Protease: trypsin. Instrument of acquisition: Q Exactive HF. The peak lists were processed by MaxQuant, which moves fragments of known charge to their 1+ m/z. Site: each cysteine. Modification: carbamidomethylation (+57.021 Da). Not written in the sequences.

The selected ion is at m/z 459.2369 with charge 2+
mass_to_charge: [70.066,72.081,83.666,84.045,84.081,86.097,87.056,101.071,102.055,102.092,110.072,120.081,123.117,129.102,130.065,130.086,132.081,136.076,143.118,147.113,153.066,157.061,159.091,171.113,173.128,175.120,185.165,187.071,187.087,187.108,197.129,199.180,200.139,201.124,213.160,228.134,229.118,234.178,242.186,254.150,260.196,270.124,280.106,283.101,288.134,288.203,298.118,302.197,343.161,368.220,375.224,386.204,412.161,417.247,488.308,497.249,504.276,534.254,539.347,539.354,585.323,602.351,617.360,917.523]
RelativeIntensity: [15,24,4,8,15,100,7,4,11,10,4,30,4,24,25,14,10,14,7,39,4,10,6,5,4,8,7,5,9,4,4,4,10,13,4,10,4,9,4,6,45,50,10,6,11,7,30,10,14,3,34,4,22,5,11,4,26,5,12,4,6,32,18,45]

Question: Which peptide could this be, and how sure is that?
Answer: {"EWNIDIK": 0.99}

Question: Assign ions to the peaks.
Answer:
86.097: imm(L/I)
260.196: y2
147.113: y1
375.224: y3
602.351: y5
298.118: b2-H2O
129.102: y1-H2O
412.161: b3-H2O
84.081: imm(K-NH3)
130.086: y1-NH3
343.161: int(NID)
488.308: y4
288.134: a2
102.055: a1
84.045: imm(E-H2O)
87.056: imm(N)
585.323: y5-NH3
159.091: imm(W)
242.186: y2-H2O
386.204: y6-NH3^2

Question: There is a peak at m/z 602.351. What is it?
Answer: m/z 602.351 = y5; the last 5 residues (NIDIK), charge 1+.

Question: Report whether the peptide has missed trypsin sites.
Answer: The peptide contains none.

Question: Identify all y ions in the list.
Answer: y1, y2, y3, y4 and y5.